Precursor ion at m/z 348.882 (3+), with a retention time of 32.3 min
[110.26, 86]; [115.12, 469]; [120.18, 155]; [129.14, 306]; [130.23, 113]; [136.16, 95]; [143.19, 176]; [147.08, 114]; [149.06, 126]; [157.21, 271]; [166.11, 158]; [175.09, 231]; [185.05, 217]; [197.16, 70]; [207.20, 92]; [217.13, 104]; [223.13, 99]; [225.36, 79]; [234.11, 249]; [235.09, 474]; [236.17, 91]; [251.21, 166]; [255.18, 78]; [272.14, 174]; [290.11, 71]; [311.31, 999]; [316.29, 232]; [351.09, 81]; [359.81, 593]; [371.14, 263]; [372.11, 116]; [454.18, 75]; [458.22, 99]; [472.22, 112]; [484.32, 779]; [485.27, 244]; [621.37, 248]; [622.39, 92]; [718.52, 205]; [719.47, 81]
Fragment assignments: 175.09 -> y(1) +R | 272.14 -> y(2) +P | 371.14 -> y(3) +V | 484.32 -> y(4) +L | 621.37 -> y(5) +H | 311.31 -> y(5)(2+) | 718.52 -> y(6) +P | 359.81 -> y(6)(2+) | 143.19 -> b(2) +AA | 255.18 -> y(2)-17 | 115.12 -> a(2) | 485.27 -> y(4) iso1 | 622.39 -> y(5) iso1 | 719.47 -> y(6) iso1
Suggested sequence: AALAPHLVPR (0.99)
Modifications: none | Chemical formula: C48H81N15O11 | Matched intensity: 55% | Cleavages seen: 7 of 9 | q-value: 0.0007 | Organism: Methylorubrum extorquens

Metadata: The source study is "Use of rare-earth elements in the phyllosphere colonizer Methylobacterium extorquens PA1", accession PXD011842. The origin of the sample is Methylorubrum extorquens PA1. Experimental condition: strain: PA1; material: bacterial cells. Peptides were produced with trypsin as the protease. Instrument = Orbitrap Fusion; fragmentation = HCD. The fragment scans are low resolution (about ±0.5 m/z).